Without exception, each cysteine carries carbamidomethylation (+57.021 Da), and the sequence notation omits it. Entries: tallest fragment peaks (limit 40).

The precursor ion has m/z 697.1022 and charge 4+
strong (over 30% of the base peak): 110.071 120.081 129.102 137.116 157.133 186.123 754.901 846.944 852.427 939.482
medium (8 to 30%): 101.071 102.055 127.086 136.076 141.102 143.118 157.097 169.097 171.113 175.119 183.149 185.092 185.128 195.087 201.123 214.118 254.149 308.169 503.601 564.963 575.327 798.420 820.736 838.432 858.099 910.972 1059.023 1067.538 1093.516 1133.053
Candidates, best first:
  NVLGHMQQGGAPSPFDRNFGTKISAR | very likely, 90%
Mods: none; Mass error: -2.9 ppm; Intensity explained: 72%; Species: Homo sapiens; Precursor neutral mass: 2784.380 Da
Peak labels:
| m/z | ion |
|---|---|
| 101.071 | imm Q |
| 110.071 | imm H |
| 120.081 | imm F |
| 141.102 | internal AP-CO |
| 143.118 | internal LG-CO |
| 157.097 | internal PS-CO |
| 169.097 | internal AP |
| 171.113 | internal LG |
| 175.119 | y1 |
| 185.092 | internal PS |
| 186.123 | a2 |
| 195.087 | internal GH |
| 201.123 | internal IS |
| 214.118 | b2 |
| 308.169 | internal LGH |
| 503.601 | y13^3+ |
| 564.963 | y15^3+ |
| 575.327 | y10^2+ |
| 754.901 | y13^2+ |
| 798.420 | y14^2+ |
| 838.432 | y15-NH3^2+ |
| 846.944 | y15^2+ |
| 858.099 | y24^3+ |
| 910.972 | y17^2+ |
| 939.482 | y18^2+ |
| 1059.023 | y20-NH3^2+ |
| 1067.538 | y20^2+ |
| 1093.516 | b11 |
| 1133.053 | y21^2+ |

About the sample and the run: Organism: Homo sapiens. Recorded for this sample: material: cell lysate; method: SILAC, Q Exactive; silac pair: MCF-10A vs MCF-7. Digestion was done with trypsin. Fragmentation = HCD.